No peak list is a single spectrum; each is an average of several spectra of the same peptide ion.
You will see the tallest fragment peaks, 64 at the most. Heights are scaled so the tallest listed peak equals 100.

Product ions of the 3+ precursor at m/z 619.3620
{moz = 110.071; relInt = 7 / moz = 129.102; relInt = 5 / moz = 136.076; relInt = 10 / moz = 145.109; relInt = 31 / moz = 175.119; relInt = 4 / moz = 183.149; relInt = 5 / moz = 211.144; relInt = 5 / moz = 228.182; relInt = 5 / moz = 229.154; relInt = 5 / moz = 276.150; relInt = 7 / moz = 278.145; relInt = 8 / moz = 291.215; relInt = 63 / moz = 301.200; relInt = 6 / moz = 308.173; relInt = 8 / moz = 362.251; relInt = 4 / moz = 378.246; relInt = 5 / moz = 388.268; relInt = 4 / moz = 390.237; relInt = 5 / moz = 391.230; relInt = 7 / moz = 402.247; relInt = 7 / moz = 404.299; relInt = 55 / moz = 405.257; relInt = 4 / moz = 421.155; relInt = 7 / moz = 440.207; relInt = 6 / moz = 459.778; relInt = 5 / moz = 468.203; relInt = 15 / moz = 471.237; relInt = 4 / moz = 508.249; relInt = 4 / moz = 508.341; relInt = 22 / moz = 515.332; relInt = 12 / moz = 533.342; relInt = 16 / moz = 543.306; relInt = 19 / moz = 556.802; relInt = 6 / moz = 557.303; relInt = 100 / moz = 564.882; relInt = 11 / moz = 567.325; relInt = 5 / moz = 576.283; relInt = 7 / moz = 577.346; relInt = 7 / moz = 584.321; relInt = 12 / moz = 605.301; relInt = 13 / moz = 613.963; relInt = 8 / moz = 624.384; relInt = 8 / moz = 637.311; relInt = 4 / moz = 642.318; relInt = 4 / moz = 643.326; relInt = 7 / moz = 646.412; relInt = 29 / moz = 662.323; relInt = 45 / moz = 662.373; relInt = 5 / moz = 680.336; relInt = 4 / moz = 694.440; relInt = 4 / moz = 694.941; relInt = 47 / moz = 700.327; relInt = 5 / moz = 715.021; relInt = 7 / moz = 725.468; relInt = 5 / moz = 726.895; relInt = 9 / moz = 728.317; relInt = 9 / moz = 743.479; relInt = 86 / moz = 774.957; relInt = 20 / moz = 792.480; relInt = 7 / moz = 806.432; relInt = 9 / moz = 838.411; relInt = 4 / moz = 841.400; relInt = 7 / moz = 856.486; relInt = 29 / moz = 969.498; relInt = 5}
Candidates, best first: {"[iTRAQ4plex]-YC[Carbamidomethyl]PYLK[iTRAQ4plex]PLEIK[iTRAQ4plex]": "confident, 99%"}
Modifications: an iTRAQ 4-plex tag on the N-terminus, carbamidomethylation on C2, an iTRAQ 4-plex tag on K6 and an iTRAQ 4-plex tag on K11 | Chemical formula: C80[13C]9H142N17[15N]3O20S | Matched intensity: 66% | Bonds covered: 8 of 10 | Stretches of unproven order: P3-Y4, P7-L8
Peak annotations: 291.215 (y1 +K[iTRAQ4plex]) | 404.299 (y2 +I) | 533.342 (y3 +E) | 743.479 (y5 +PL) | 508.341 (y6^2 +K[iTRAQ4plex]) | 564.882 (y7^2 +L) | 694.941 (y9^2 +PY) | 774.957 (y10^2 +C[Carbamidomethyl]) | 308.173 (b1 +[iTRAQ4plex]-Y) | 468.203 (b2 +C[Carbamidomethyl]) | 728.317 (b4 +PY) | 841.400 (b5 +L) | 557.303 (b6^2 +K[iTRAQ4plex]) | 662.373 (b8^2 +PL) | 726.895 (b9^2 +E) | 515.332 (y3-H2O) | 725.468 (y5-H2O) | 440.207 (a2) | 700.327 (a4) | 183.149 (internal PL-CO) | 211.144 (internal PL) | 421.155 (internal C[Carbamidomethyl]PY) | 646.412 (internal PYLK[iTRAQ4plex]) | 136.076 (immonium Y) | 145.109 (tag ion)

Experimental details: This sample is of Plasmodium falciparum origin. Fragmented by HCD.